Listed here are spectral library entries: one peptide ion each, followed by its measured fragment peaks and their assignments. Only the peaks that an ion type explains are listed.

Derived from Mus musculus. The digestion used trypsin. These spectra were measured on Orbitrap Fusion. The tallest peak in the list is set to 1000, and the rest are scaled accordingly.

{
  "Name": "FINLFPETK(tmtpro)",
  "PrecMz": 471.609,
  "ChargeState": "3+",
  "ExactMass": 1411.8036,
  "peaks": {"120.081": [1000, "imm(F)"],"199.108": [107, "int(PE-CO)"],"200.140": [327, "int(IN-CO)"],"227.103": [69, "int(PE)"],"228.135": [215, "int(IN)"],"233.165": [333, "a2"],"261.160": [108, "b2"],"305.215": [87, "whole tag"],"341.220": [57, "int(INL)"],"375.204": [346, "b3"],"380.731": [123, "y4-H2O(2+)"],"451.321": [153, "y1"],"488.291": [62, "b4"],"534.357": [58, "y2-H2O"],"552.369": [214, "y2"],"663.401": [132, "y3-H2O"],"760.454": [112, "y4-H2O"]}
}
Estimated probability: 0.99

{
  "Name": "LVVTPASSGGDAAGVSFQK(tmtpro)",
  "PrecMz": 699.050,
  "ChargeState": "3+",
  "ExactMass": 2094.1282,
  "peaks": {"120.081": [451, "imm(F)"],"141.103": [74, "int(PA-CO)"],"157.098": [30, "int(GV)"],"169.098": [141, "int(PA)"],"173.129": [49, "int(VT-CO)"],"185.165": [477, "a2"],"187.108": [36, "int(VS)"],"199.108": [31, "int(TP)"],"200.104": [31, "int(AAG)"],"201.124": [208, "int(VT)"],"207.113": [344, "int(SF-CO)"],"213.160": [566, "b2"],"226.119": [81, "int(GVS-H2O)"],"235.109": [74, "int(SF)"],"238.119": [35, "int(PAS-H2O)"],"244.130": [49, "int(GVS)"],"252.135": [31, "int(TPA-H2O)"],"256.130": [116, "int(PAS)"],"270.146": [36, "int(TPA)"],"276.135": [34, "int(FQ)"],"281.680": [118, "y2-NH3(2+)"],"290.194": [49, "y2(2+)"],"300.192": [53, "int(VVT)"],"301.115": [31, "int(GGDA)"],"305.215": [149, "whole tag"],"312.229": [95, "b3"],"317.110": [43, "int(SGGD)"],"343.162": [35, "int(PASS)"],"355.215": [32, "y3-NH3(2+)"],"395.267": [30, "b4-H2O"],"413.277": [107, "b4"],"451.321": [1000, "y1"],"457.205": [39, "int(PASSGG)"],"561.369": [53, "y2-H2O"],"562.354": [306, "y2-NH3"],"579.380": [601, "y2"],"581.367": [43, "b6"],"650.386": [30, "b7-H2O"],"726.449": [228, "y3"],"796.456": [40, "y4-NH3"],"813.481": [372, "y4"],"969.572": [84, "y6"],"984.501": [120, "b11"],"1040.608": [36, "y7"],"1055.538": [76, "b12"],"1111.651": [37, "y8"],"1183.592": [33, "b14"]}
}
Estimated probability: 0.99

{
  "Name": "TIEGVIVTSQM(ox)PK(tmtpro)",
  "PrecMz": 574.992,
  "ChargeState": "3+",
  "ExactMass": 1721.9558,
  "peaks": {"187.072": [120, "int(EG)"],"187.145": [1000, "a2"],"201.124": [76, "int(VT)"],"215.140": [143, "b2"],"216.098": [87, "int(SQ)"],"274.691": [150, "y2(2+)"],"286.140": [126, "int(EGV)"],"305.215": [92, "whole tag"],"401.204": [61, "b4"],"451.321": [422, "y1"],"472.279": [70, "a5"],"500.274": [82, "b5"],"548.375": [864, "y2"],"595.346": [79, "b6-H2O"],"613.356": [102, "b6"]}
}
Estimated probability: 0.99